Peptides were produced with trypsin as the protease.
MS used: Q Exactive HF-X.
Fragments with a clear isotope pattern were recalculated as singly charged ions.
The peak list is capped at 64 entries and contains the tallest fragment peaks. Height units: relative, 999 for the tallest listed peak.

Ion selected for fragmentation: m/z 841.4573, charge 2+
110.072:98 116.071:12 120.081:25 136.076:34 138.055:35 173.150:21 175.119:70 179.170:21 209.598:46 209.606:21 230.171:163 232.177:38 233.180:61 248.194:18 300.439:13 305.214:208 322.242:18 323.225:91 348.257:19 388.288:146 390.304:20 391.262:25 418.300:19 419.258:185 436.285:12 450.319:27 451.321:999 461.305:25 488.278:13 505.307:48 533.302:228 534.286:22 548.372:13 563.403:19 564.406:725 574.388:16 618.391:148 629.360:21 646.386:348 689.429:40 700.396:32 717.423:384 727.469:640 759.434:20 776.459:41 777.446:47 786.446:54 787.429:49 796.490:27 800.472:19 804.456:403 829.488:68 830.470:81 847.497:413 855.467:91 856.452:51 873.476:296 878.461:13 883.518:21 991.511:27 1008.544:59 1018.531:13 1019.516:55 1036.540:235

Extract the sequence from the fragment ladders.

Neutral mass 1680.900 Da (precursor m/z 841.4573, 2+).

The y series goes from the C-terminus, and its starting value is water plus a proton (19.018):
y1 451.321: +432.303 = K(+304.21)
y2 564.406: +113.085 = L/I
y3 727.469: +163.063 = Y
y4 878.461: +150.992 = C(+47.98)
y6 1036.540: +158.079 = tentatively A + S, or G + T, order unknown
From the final y ion to the full peptide (MH+): 645.37 = unidentified residues

b series, N-terminal end first, starting from the mass of a proton (1.007):
b1 419.258: +418.251 = N with the terminal +304.21
b2 533.302: +114.044 = N
b3 646.386: +113.084 = L/I
b4 717.423: +71.037 = A
b5 804.456: +87.033 = S

It matches [TMTpro]-NNLASC[Trioxidation]YLK[TMTpro], which is 1680.900 Da by calculation. The masses do not tell L from I, so that choice is not read from the ladders.

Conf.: highly likely, 90%
Peak assignments: 136.076 -> immonium Y, 305.214 -> cleaved tag, 391.262 -> a1, 419.258 -> b1, 451.321 -> y1, 505.307 -> a2, 533.302 -> b2, 564.406 -> y2, 618.391 -> a3, 629.360 -> b3-NH3, 646.386 -> b3, 689.429 -> a4, 700.396 -> b4-NH3, 717.423 -> b4, 727.469 -> y3, 776.459 -> a5, 786.446 -> b5-H2O, 787.429 -> b5-NH3, 804.456 -> b5, 878.461 -> y4, 1018.531 -> y6-H2O, 1036.540 -> y6